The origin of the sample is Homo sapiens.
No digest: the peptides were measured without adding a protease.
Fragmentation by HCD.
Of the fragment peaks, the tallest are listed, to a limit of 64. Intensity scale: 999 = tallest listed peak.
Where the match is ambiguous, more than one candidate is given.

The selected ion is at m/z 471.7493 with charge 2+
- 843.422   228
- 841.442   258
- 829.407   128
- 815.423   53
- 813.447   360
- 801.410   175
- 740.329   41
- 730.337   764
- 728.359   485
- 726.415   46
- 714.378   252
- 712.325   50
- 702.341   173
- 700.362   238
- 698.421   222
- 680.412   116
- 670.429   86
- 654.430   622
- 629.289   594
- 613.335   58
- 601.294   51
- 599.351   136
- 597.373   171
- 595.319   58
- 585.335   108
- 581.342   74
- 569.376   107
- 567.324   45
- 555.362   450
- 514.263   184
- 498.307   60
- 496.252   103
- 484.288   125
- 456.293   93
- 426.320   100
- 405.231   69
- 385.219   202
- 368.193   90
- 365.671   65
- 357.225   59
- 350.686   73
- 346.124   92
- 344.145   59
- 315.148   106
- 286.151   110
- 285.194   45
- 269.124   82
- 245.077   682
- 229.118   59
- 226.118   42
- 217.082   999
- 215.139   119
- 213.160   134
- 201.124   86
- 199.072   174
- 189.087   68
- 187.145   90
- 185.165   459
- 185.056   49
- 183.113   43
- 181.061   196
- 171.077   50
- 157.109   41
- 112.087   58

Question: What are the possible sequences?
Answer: EVDLRDPV
Match confidence: 98%

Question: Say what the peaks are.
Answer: 112.087 is R-NH3 immonium, 201.124 is a2, 215.139 is y2, 229.118 is b2, 344.145 is b3, 581.342 is y5-H2O, 585.335 is a5, 595.319 is b5-H2O, 599.351 is y5, 613.335 is b5, 700.362 is a6, 714.378 is y6, 728.359 is b6, 813.447 is y7

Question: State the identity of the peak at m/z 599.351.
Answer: The peak at m/z 599.351 is y5: the last 5 residues (LRDPV), charge 1+.